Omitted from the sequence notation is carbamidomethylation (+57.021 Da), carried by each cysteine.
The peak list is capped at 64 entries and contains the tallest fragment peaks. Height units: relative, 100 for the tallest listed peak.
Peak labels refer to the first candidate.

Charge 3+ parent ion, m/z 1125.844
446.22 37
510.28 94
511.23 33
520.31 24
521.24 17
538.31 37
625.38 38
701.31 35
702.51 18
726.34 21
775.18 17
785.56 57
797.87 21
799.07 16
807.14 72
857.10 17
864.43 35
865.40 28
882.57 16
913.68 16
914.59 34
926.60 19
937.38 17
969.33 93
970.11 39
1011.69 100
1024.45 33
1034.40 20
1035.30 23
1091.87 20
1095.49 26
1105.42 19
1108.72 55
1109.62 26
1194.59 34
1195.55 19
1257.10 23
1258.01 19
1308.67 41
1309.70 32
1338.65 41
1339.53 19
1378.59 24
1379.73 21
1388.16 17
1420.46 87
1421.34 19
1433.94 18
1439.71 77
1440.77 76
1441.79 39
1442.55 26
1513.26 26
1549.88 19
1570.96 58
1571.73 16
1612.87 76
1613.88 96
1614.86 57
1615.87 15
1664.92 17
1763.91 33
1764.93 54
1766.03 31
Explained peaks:
ion	m/z
y4	510.28
y5	625.38
y6	726.34
y8	926.60
y12	1378.59
y14	1612.87
y14(2+)	807.14
y18(2+)	969.33
y19(2+)	1034.40
y20(2+)	1091.87
b5	538.31
b6	701.31
b7	864.43
b8	1024.45
b10	1194.59
b11	1308.67
b12	1439.71
b15	1664.92
b16	1763.91
b16(2+)	882.57
b26(2+)	1433.94
b5-H2O	520.31
y4 isotope	511.23
b6 isotope	702.51
b10 isotope	1195.55
b11 isotope	1309.70
y12 isotope	1379.73
b12 isotope	1440.77
Peptide: VHDSVYYCVANMPGAVPHTSTYSLTN[+0.9840]STM[+15.9949]R
P(correct): 0.85
Could also be: n/a
Modified residues: deamidation on N26 and oxidation on M29
Molecular formula: C144H219N39O49S3
Calculated mass: 3374.5006 Da
Taxon: Cutibacterium granulosum
Residues whose order the peaks leave open: V1-V5, V9-A10, P13-A15, P17-H18, T19-Y22, S23-L24, S27-R30

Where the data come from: Sample: Cutibacterium granulosum DSM 20700. Proteins were subjected to digestion with trypsin. Acquisition details: instrument Orbitrap Fusion Lumos, fragmentation CID. MS2 resolution: low (0.5 m/z tolerance).